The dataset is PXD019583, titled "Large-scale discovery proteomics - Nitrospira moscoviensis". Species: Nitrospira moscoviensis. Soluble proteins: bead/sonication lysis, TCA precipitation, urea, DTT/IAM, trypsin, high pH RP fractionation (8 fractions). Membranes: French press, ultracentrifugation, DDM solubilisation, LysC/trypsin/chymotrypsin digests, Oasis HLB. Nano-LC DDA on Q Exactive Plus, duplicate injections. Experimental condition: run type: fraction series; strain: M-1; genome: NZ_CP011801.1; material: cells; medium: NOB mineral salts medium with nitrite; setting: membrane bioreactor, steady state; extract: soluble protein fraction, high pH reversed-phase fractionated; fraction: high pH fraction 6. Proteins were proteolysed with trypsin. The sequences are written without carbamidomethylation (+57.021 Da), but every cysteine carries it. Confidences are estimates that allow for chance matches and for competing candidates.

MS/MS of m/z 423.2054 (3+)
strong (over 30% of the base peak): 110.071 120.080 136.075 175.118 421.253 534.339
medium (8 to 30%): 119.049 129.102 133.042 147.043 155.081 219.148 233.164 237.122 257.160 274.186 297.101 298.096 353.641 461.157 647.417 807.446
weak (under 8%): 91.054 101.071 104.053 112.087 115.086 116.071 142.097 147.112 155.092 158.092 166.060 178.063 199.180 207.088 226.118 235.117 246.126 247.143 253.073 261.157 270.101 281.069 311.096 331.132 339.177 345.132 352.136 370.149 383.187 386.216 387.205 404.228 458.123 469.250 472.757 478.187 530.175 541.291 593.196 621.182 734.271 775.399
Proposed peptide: YCHCLLFVR
Probability correct: 0.99
Alternatives: none
Formula: C57H86N16O13S2
Monoisotopic mass: 1266.6002 Da
Precursor error: -4.6 ppm
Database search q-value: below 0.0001
Source protein: ferredoxin:thioredoxin reductase (NITMOv2_4069, A0A0K2GHM2)
Organism: Nitrospira moscoviensis
Observed mass: 1266.594 Da
Order not fixed by the main ion series: Y1-C2
Explained peaks: imm. Y 136.075; y3 421.253; y1 175.118; imm. F 120.080; imm. H 110.071; y4 534.339; internal-CH 298.096; imm. C(cam) 133.042; y2 274.186; b3 461.157; y6 807.446; internal-FV-CO 219.148; y5 647.417; y2-NH3 257.160; internal-LF-CO 233.164; y6^2+ 404.228; b4 621.182; internal-CH-CO 270.101; internal-CHC 458.123; internal-FV 247.143; y1-NH3 158.092; internal-LF 261.157; y7^2+ 472.757; imm. R-NH3 112.087; internal-CLL 387.205; b5 734.271; b4^2+ 311.096